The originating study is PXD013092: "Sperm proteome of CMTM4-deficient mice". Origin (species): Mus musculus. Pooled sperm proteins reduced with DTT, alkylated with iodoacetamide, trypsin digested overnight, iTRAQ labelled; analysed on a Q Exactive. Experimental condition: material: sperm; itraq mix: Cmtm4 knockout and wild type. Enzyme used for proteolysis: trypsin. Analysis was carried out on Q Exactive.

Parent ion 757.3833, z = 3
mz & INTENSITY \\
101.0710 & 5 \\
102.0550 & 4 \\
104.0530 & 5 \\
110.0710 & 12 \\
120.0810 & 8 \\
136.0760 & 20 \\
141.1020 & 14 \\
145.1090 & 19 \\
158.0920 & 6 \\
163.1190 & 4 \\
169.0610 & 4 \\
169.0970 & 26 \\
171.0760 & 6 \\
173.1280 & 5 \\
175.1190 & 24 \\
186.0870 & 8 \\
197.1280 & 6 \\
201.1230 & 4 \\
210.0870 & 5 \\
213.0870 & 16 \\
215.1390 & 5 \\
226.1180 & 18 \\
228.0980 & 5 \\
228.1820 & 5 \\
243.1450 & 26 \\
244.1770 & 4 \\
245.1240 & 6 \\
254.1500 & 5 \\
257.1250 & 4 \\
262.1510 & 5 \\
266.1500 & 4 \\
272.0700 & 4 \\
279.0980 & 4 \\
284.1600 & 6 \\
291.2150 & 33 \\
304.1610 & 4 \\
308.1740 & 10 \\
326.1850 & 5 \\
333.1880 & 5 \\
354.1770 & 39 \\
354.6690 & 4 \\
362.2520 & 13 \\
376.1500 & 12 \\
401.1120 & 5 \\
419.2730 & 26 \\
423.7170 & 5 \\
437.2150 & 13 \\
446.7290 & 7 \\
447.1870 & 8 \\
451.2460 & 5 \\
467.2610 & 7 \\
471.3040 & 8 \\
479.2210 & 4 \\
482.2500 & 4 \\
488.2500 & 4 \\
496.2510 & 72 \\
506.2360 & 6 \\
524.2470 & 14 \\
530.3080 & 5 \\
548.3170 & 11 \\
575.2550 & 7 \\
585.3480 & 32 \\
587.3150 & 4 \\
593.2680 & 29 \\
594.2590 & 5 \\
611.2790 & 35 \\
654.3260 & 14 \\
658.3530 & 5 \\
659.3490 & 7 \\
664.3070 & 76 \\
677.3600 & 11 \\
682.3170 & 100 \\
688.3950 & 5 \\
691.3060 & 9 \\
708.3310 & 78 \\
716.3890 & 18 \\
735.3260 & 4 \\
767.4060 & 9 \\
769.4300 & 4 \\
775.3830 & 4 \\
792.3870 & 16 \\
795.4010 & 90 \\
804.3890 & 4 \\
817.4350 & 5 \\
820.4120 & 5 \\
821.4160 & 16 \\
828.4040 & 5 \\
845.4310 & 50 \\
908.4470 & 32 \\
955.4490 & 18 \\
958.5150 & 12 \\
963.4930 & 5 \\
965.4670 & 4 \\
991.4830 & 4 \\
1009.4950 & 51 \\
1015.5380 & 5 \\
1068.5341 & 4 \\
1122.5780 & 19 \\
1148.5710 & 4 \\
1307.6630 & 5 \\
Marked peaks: y1+ +R at 175.1190, y2+ +S at 262.1510, y3+ +A at 333.1880, y4+ +Y at 496.2510, y6+ +PD at 708.3310, y6++ at 354.6690, y7+ +L at 821.4160, y8+ +S at 908.4470, y9+ +T at 1009.4950, y10+ +L at 1122.5780, y12+ +GQ at 1307.6630, b1+ +(+144.10)-Y at 308.1740, b2+ +E at 437.2150, b3+ +S at 524.2470, b4+ +S at 611.2790, b5+ +A at 682.3170, b6+ +L at 795.4010, b8+ +PA at 963.4930, b10+ +GQ at 1148.5710, y1-NH3+ at 158.0920, y2-NH3+ at 245.1240, y4-NH3+ at 479.2210, y6-NH3+ at 691.3060, y7-NH3+ at 804.3890, y9-H2O+ at 991.4830, b3-H2O+ at 506.2360, b4-H2O+ at 593.2680, b5-H2O+ at 664.3070, a5+ at 654.3260, a6+ at 767.4060, int PA-CO at 141.1020, int PA at 169.0970, int SL-CO at 173.1280, int GQ at 186.0870, int LT-H2O at 197.1280, int SL at 201.1230, int PD at 213.0870, int LT at 215.1390, int PAG at 226.1180, int AGQ at 257.1250, int DY at 279.0980, int PAGQ at 354.1770, int PDY at 376.1500, int PDYA at 447.1870, int PAGQL at 467.2610, imm(Q) at 101.0710, imm(E) at 102.0550, imm(Y) at 136.0760, cleaved tag at 145.1090
Ranking:
* (+144.10)-YESSALPAGQLTSLPDYASR, high, 99%
Mods: an iTRAQ 4-plex tag on the N-terminus
Calculated monoisotopic mass: 2269.1348 Da
Backbone bonds with an ion: 16 of 19
Source protein: Heat shock protein 75 kDa, mitochondrial (Trap1, Q9CQN1)
Protein positions: 472-491
Species: Mus musculus
Neutral mass: 2269.128 Da
Order not fixed by the main ion series: P7-A8, G9-Q10, P15-D16